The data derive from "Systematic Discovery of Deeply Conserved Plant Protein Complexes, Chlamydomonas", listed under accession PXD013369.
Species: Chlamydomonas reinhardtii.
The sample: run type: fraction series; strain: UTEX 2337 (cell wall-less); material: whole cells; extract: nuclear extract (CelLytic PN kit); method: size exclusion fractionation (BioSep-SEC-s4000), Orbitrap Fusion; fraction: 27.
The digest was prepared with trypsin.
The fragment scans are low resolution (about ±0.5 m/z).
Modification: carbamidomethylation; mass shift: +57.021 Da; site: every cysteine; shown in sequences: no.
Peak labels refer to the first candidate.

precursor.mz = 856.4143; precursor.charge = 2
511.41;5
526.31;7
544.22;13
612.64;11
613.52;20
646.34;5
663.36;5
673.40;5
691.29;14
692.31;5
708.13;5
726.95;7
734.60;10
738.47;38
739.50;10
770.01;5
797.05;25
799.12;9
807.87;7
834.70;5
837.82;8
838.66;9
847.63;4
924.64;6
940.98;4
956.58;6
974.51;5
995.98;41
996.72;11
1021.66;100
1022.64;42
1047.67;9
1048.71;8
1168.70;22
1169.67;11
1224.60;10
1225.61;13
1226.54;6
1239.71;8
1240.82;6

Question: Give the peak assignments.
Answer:
738.47	y6
924.64	y8
1021.66	y9
511.41	y9(2+)
1168.70	y10
1239.71	y11
734.60	y13(2+)
799.12	y14(2+)
544.22	b5
691.29	b6
974.51	b9
673.40	b6-H2O
956.58	b9-H2O
663.36	a6
692.31	b6 iso1
739.50	y6 iso1
1022.64	y9 iso1
1169.67	y10 iso1
1240.82	y11 iso1

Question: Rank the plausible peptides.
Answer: DEVEAFPSVPDHEIK
Reliability: very strong, 99%
Runners-up: -

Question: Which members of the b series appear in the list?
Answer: b5, b6 and b9.

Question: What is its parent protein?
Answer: WD40 repeat-containing protein SMU1 (CHLRE_01g020400v5, A8HPU4), residues 196 to 210.

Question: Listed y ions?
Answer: y6, y8, y9, y10, y11, y13 and y14.